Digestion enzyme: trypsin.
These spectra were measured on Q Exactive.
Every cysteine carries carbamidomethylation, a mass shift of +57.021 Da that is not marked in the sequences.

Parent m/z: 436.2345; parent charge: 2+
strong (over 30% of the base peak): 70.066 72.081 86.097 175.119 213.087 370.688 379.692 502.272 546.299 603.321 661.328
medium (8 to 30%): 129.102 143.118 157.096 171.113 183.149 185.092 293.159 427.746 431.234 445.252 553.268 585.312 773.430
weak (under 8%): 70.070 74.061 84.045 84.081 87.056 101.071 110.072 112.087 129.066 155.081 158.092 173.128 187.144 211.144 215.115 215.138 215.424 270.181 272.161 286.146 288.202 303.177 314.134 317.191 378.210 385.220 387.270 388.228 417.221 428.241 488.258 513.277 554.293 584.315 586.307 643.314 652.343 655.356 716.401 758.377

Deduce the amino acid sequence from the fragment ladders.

The neutral mass of the precursor (m/z 436.2345, 2+) is 870.454 Da.

Here is the y series, read from the C-terminus and starting from water plus a proton (19.018):
y1 175.119: +156.101 = R
y3 317.191: +142.072 = tentatively A + A
y4 388.228: +71.037 = A
y5 445.252: +57.024 = G
y6 546.299: +101.047 = T
y7 661.328: +115.029 = D
y8 758.377: +97.049 = P
From the last y ion to the whole peptide (MH+): 113.08 = L/I

That gives LPDTGA{142.072}R; these steps do not settle the rest. I and L are not distinguished.

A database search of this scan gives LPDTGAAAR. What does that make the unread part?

AA weighs 142.074, for the gap of 142.072.
Whole peptide: calculated 870.456 Da, measured 870.454.

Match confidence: very strong, 99%
Annotation:
  86.10 imm. L/I
  70.07 imm. P
  379.69 y8(2+)
  546.30 y6
  661.33 y7
  213.09 int. PD
  370.69 y8-H2O(2+)
  175.12 y1
  445.25 y5
  183.15 a2
  185.09 int. PD-CO
  211.14 b2
  758.38 y8
  101.07 int. GA-CO
  314.13 int. PDT
  643.31 y7-H2O
  112.09 imm. R-NH3
  158.09 y1-NH3
  74.06 imm. T
  129.07 int. GA
  317.19 y3
  388.23 y4